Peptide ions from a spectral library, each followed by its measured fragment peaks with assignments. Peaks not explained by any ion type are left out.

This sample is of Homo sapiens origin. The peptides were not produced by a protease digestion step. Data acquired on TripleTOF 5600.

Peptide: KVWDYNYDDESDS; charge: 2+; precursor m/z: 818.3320
  221.080[345] y2
  290.095[283] y3-H2O
  414.246[296] b3
  529.274[999] b4
  692.341[405] b5
  789.350[418] b6-NH3
  944.323[263] y8
  1084.485[547] b8
  1199.508[470] b9
  1328.531[877] b10
  1415.573[498] b11
Certainty: 99%

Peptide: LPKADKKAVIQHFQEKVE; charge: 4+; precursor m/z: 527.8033
  110.071[232] imm H
  120.078[98] imm F
  148.060[186] y1
  211.145[103] b2
  247.125[157] y2
  315.165[157] KAD internal
  357.213[73] y3-H2O
  375.222[85] y3
  412.216[345] PKAD internal
  504.262[72] y4
  525.303[454] b5
  614.312[71] y5-H2O
  632.322[192] y5
  728.396[102] y12++
  779.390[159] y6
  781.496[79] b7
  916.455[143] y7
  1327.712[262] y11
  1583.896[999] y13
  1898.054[172] y16
Certainty: 99%